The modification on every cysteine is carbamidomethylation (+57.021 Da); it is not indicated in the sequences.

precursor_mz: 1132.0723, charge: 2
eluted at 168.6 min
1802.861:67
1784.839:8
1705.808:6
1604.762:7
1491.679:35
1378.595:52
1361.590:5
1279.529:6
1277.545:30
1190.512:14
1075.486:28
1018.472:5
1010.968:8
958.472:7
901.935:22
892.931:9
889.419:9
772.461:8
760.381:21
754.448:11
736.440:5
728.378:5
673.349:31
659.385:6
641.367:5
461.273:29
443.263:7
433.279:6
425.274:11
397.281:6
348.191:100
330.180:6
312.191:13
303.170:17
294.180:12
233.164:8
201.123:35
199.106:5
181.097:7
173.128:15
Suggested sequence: SLFLPTLLTSDGEESPDSQVK - 99%
Modifications: none; Chemical formula: C99H159N23O37; Monoisotopic mass: 2262.1267 Da; Precursor error: +1.5 ppm; Backbone bonds with an ion: 15 of 20; From protein: Nucleolar pre-ribosomal-associated protein 1 (URB1, O60287); Residues whose order the peaks leave open: S1-L2, P16-D17, S18-K21
Peak identities:
a2 173.128
internal PT-H2O 181.097
internal PT 199.106
b2 201.123
internal LPT-H2O 294.180
internal LPT 312.191
b3-H2O 330.180
b3 348.191
internal LPTL 425.274
a4 433.279
b4-H2O 443.263
b4 461.273
b6-H2O 641.367
y6 673.349
b7-H2O 754.448
y7 760.381
b7 772.461
y8 889.419
y17-H2O++ 892.931
y17++ 901.935
y18++ 958.472
y9 1018.472
y10 1075.486
y11 1190.512
y12 1277.545
y13 1378.595
y14 1491.679
y15 1604.762
y16 1705.808
b17-H2O 1784.839
b17 1802.861

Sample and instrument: In terms of species, the sample is from Homo sapiens. Sample conditions: strain: K562; treatment: none (nuclear proteome); extract: nuclear extract, FASP digest; method: label-free, SAX fractionation; fraction: SAX pH 3. For these spectra the fragmentation method was HCD.